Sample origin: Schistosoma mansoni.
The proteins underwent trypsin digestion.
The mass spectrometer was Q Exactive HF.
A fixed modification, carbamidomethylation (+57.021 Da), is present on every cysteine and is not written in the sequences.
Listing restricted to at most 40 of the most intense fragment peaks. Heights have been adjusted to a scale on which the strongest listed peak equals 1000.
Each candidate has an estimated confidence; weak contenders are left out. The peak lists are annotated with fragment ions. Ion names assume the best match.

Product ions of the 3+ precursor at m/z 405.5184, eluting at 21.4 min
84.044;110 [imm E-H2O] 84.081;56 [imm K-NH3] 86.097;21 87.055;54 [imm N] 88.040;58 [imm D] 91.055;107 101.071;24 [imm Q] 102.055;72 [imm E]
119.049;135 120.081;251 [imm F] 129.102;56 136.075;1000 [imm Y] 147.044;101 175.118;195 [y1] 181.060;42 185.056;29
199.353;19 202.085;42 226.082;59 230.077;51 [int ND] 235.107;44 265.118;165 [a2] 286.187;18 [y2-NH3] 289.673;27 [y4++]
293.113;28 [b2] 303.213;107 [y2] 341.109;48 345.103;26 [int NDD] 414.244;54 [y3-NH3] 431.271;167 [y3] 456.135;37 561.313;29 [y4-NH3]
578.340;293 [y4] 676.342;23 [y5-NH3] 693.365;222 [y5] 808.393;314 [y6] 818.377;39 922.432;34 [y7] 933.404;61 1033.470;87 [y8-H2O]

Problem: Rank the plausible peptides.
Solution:
1) YENDDFQKR (confident)

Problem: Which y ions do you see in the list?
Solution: y1, y2, y3, y4, y5, y6 and y7.